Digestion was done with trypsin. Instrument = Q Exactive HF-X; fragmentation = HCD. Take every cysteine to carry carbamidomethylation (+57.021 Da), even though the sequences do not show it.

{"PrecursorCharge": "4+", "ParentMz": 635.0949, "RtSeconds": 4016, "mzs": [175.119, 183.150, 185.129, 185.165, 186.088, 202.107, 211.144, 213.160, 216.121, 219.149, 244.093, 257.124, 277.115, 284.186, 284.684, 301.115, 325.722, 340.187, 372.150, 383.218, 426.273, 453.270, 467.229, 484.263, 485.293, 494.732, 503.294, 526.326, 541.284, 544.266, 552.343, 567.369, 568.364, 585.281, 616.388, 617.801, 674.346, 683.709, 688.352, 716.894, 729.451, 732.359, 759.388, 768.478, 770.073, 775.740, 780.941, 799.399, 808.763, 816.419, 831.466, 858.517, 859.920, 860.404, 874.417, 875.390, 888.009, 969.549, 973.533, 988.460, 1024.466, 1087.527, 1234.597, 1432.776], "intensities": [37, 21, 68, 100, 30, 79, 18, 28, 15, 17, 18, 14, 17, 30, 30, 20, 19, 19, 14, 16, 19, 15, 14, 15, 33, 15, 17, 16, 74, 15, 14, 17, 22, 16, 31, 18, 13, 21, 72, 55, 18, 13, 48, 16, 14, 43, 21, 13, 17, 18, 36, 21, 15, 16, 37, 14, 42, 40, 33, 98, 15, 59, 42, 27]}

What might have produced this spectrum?
IVGSDQYLTKPFSKDELLNTIR [99%]

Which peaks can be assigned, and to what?
y1 at 175.119, a2 at 185.165, b2 at 213.160, y4 at 503.294, y12++ at 716.894, y20+++ at 775.740, y13++ at 780.941, y21+++ at 808.763, y14++ at 831.466, y15++ at 888.009, y16++ at 969.549, y8 at 973.533, y12 at 1432.776
Probably co-isolated: LAANADLFVNDAFGTAHR (3+, m/z 634.99): b2 at 185.129, y3 at 383.218, y4 at 484.263, y5 at 541.284, y6 at 688.352, y7 at 759.388, y8 at 874.417, y9 at 988.460, y10 at 1087.527, y11 at 1234.597